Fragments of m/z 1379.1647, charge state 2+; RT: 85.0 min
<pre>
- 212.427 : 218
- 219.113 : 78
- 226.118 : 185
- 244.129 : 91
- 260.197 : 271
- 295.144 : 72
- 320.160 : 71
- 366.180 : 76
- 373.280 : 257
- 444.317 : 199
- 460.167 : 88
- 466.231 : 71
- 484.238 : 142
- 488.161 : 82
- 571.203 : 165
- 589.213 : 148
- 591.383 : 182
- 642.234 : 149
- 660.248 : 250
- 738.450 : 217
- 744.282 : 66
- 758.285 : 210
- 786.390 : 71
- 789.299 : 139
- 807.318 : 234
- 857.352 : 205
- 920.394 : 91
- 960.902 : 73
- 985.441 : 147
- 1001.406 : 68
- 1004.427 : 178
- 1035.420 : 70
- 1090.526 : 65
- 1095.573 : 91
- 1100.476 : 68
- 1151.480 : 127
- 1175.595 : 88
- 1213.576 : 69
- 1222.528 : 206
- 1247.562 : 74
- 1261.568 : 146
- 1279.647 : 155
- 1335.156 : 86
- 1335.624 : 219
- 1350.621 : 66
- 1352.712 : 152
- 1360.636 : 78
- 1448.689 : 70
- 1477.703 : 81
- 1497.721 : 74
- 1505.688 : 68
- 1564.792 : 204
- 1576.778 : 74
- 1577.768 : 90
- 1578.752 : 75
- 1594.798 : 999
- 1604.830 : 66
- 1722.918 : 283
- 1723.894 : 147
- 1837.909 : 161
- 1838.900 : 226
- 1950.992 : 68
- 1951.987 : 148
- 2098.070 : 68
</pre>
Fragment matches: {"y2 +LK": 260.197, "y3 +L": 373.280, "y4 +A": 444.317, "y5 +F": 591.383, "y6 +F": 738.450, "y13": 1497.721, "y14 +P": 1594.798, "y15 +K": 1722.918, "y16 +D": 1837.909, "y17 +L": 1950.992, "y18 +F": 2098.070, "b5": 488.161, "b6 +T": 589.213, "b7 +A": 660.248, "b8 +F": 807.318, "b9 +L": 920.394, "b10 +D": 1035.420, "b18++": 960.902, "y14-H2O": 1576.778, "y14-NH3": 1577.768, "y24-NH3++": 1335.156, "b6-H2O": 571.203, "b7-H2O": 642.234, "b8-H2O": 789.299, "a5": 460.167, "internal-AF": 219.113, "internal-DK": 244.129, "internal-FF": 295.144, "internal-TAF": 320.160, "internal-FFA": 366.180, "y16 M+1": 1838.900, "y17 M+1": 1951.987}
Match: AEN[Deamidated]GDTAFLDKPGSEEEEVFFALLK (prob. 90%)
Mods: deamidation on N3
Explained intensity: 58%
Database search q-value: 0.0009
Measured neutral mass: 2756.315 Da

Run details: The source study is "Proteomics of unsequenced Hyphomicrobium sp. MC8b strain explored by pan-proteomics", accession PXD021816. The sample material stems from Hyphomicrobium sp. MC8b. Recorded for this sample: strain: MC8b; material: cells; medium: mineral minimal medium; time: exponential phase; genome: PRJEB40967. Proteolysis was carried out with trypsin. Note that the instrument was Q Exactive HF.